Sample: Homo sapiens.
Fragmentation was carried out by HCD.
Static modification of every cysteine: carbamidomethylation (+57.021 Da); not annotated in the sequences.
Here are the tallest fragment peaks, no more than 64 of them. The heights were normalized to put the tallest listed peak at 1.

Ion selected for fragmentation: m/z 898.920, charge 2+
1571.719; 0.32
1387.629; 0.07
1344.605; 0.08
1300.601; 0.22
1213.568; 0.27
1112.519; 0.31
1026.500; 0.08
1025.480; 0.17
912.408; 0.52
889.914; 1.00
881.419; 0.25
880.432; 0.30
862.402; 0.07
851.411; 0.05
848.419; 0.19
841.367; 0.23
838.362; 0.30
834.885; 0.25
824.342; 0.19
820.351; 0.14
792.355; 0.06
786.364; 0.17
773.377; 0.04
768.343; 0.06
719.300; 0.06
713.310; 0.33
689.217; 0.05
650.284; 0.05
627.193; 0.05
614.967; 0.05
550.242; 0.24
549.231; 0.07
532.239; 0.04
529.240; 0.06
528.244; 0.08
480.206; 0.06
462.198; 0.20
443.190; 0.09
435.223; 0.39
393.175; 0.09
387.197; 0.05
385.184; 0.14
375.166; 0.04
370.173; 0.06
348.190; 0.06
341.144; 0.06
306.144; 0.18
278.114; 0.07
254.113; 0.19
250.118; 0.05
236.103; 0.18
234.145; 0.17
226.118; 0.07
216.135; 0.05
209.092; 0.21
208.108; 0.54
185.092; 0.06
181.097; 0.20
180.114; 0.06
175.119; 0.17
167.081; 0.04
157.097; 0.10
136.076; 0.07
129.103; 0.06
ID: QPPSSSTSLAQYDSNSK
Confidence in the match: firm
PTMs: none
Bonds covered: 14 of 16
Taxon: Homo sapiens
Ion assignments:
129.103: y1-H2O
136.076: Y immonium
157.097: int. PS-CO
167.081: int. PS-H2O
185.092: int. PS
208.108: b2-H2O
209.092: b2-NH3
216.135: y2-H2O
226.118: b2
234.145: y2
306.144: b3-NH3
348.190: y3
393.175: b4-NH3
435.223: y4
480.206: b5-NH3
532.239: y5-H2O
550.242: y5
713.310: y6
786.364: y15++
824.342: y7-NH3
834.885: y16++
841.367: y7
889.914: parent-H2O++
912.408: y8
1025.480: y9
1112.519: y10
1213.568: y11
1300.601: y12
1344.605: b13-H2O
1387.629: y13
1571.719: y15